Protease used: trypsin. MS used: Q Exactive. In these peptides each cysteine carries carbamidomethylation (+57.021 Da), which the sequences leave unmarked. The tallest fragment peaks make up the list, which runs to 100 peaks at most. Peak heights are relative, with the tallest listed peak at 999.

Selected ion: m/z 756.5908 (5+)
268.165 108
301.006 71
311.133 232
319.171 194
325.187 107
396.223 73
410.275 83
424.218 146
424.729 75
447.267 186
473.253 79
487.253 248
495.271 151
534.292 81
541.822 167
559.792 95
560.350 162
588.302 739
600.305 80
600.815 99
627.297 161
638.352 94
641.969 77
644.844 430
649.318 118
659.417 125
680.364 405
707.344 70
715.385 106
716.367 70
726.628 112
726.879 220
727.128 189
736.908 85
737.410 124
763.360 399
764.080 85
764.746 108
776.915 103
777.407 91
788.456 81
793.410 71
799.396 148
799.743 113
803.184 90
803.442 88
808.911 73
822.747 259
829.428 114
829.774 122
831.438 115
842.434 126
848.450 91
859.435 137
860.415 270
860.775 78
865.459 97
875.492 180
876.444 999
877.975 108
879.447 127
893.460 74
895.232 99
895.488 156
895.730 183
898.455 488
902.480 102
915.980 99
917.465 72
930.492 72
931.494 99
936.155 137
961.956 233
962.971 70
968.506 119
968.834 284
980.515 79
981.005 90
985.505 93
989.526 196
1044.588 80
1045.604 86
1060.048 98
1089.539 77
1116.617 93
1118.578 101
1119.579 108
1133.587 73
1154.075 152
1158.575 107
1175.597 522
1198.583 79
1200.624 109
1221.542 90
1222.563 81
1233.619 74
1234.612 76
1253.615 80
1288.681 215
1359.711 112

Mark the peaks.
m/z 319.171: y3 +SGR
m/z 447.267: y4 +K
m/z 560.350: y5 +L
m/z 659.417: y6 +V
m/z 788.456: y7 +E
m/z 875.492: y8 +S
m/z 989.526: y9 +N
m/z 495.271: y9(2+)
m/z 1118.578: y10 +E
m/z 559.792: y10(2+)
m/z 1175.597: y11 +G
m/z 588.302: y11(2+)
m/z 1288.681: y12 +L
m/z 644.844: y12(2+)
m/z 1359.711: y13 +A
m/z 680.364: y13(2+)
m/z 736.908: y14(2+) +L
m/z 915.980: y18(2+)
m/z 1060.048: y20(2+) +CK
m/z 1233.619: y23(2+) +AEF
m/z 822.747: y23(3+)
m/z 879.447: y25(3+) +GL
m/z 898.455: y26(3+) +G
m/z 936.155: y27(3+) +I
m/z 968.506: y28(3+) +P
m/z 763.360: b6
m/z 876.444: b7 +L
m/z 487.253: b8(2+) +P
m/z 1200.624: b11 +IGG
m/z 600.815: b11(2+)
m/z 1089.539: b20(2+)
m/z 1154.075: b21(2+) +E
m/z 1158.575: y11-NH3
m/z 848.450: a7
m/z 268.165: internal-PIG
m/z 325.187: internal-PIGG
m/z 534.292: internal-KEYL
m/z 737.410: y14(2+) 13C
m/z 968.834: y28(3+) 13C
m/z 1119.579: y10 13C

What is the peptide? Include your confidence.
NLDKEYLPIGGLAEFCKASAELALGENSEVLKSGR
P(correct): 99%
Also possible: none